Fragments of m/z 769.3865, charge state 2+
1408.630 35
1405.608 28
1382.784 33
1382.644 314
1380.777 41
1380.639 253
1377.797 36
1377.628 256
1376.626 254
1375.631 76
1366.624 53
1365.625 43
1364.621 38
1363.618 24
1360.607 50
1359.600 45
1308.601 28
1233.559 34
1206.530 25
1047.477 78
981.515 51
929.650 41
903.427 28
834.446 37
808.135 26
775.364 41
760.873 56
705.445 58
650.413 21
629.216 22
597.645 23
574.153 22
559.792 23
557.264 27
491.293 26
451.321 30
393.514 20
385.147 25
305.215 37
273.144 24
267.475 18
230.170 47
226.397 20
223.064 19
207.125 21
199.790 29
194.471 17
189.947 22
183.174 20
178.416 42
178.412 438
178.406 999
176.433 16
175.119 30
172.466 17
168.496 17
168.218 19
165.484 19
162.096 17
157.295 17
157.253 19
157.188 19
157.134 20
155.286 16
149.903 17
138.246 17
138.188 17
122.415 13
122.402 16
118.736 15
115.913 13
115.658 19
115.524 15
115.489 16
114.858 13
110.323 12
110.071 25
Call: [TMTpro]-WGSQAFHNMR
Assignment confidence: 90%
Precursor error: +0.3 ppm; Share of listed intensity explained: 10%; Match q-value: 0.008; Protein match: Cytoplasmic aconitate hydratase (ACO1, P21399); Protein positions: 159-168; Taxon: Homo sapiens; Order not fixed by the main ion series: G2-S3, N8-M9
Peak identities: 110.071: imm H, 175.119: y1, 305.215: whole tag, 491.293: b1, 557.264: y4, 559.792: b7++, 760.873: precursor-NH3++, 775.364: y6, 834.446: b5, 903.427: y7, 981.515: b6, 1047.477: y9

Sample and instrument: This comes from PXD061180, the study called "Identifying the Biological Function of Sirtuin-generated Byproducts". This sample is of Homo sapiens origin. Peptides were generated by digestion with trypsin. MS instrument: Orbitrap Fusion Lumos | fragmentation: HCD.